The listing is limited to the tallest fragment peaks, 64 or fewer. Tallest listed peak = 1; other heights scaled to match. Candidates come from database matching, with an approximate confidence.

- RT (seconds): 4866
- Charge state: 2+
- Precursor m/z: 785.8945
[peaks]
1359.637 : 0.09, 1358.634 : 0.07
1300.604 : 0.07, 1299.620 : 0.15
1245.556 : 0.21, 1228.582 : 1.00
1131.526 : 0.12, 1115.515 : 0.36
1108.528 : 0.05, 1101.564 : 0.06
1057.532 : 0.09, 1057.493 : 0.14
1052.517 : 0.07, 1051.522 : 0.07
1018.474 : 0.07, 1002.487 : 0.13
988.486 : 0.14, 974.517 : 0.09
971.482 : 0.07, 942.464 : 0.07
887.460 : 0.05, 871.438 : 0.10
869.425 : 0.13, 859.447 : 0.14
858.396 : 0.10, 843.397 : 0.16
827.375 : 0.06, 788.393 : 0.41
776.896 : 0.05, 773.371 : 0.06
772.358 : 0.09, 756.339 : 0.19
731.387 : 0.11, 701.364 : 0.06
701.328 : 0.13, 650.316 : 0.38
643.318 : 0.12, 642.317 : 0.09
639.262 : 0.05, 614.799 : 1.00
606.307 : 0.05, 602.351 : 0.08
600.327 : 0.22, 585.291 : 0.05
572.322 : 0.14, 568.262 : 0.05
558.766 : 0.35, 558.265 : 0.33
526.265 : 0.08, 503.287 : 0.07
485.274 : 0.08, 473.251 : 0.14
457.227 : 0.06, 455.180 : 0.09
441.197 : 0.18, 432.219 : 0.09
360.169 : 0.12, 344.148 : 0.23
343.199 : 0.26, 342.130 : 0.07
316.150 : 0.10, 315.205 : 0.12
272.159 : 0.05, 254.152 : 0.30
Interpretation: ATVAPEDVSEVIFGH
Reliability: 0.99
Elemental formula: C70H107N17O24
Precursor error: +4.4 ppm
Source protein: Acetyl-CoA acetyltransferase, cytosolic (ACAT2, Q9BWD1)
Location: 45-59
Precursor neutral mass: 1569.774 Da
Peptide ends: one end was not made by the enzyme
Order not fixed by the main ion series: A1-V3, F13-H15
Labelled peaks: 1228.58 [y11] | 614.80 [y11 2+] | 788.39 [y7] | 650.32 [y12 2+] | 254.15 [b3-H2O] | 343.20 [b4] | 344.15 [int EDV] | 441.20 [int PEDV] | 1299.62 [y12] | 473.25 [y4] | 572.32 [y5] | 1002.49 [y9] | 315.21 [a4] | 360.17 [y3] | 1131.53 [y10] | 316.15 [int VSE] | 342.13 [int PED] | 701.36 [y6] | 776.90 [precursor-H2O 2+] | 272.16 [b3] | 887.46 [y8]

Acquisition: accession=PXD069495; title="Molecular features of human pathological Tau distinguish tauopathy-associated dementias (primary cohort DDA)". Species: Homo sapiens. Sample details: material: cerebral cortex; clinical group: chronic traumatic encephalopathy; extract: sarkosyl-insoluble fraction. The enzyme used for digestion was trypsin. MS used: timsTOF Pro.